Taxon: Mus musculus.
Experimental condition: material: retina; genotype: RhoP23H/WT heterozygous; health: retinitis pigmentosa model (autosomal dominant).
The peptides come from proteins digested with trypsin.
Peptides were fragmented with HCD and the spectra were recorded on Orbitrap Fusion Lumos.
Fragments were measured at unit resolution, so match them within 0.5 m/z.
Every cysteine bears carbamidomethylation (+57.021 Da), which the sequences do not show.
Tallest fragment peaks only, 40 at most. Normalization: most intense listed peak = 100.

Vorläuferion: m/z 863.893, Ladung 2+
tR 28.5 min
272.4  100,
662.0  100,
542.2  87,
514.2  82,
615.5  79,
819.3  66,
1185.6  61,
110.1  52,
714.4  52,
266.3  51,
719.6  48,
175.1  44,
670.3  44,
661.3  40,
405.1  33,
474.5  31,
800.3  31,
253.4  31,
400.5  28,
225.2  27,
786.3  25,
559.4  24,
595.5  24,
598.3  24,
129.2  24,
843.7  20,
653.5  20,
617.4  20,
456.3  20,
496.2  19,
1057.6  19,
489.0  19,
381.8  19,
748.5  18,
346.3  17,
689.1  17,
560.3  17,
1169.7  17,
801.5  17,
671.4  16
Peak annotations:
- y1 +R, 175.1
- y2 +P, 272.4
- y3 +K, 400.5
- y5 +SQ, 615.5
- y6 +V, 714.4
- y7 +E, 843.7
- y9 +DV, 1057.6
- y10 +Q, 1185.6
- y11(2+) +H, 662.0
- y12(2+) +D, 719.6
- b3 +CED, 405.1
- b4 +H, 542.2
- b5 +Q, 670.3
- y5-17, 598.3
- a4, 514.2
- immonium H, 110.1
- b5 13C, 671.4
Ranked matches:
1. CEDHQDVEVSQKPR, 0.99
Modified residues: only the fixed ones
Share of listed intensity explained: 60%
Backbone bonds with an ion: 10 of 13
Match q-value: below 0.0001
Protein's organism: Mus musculus
Measured neutral mass: 1725.771 Da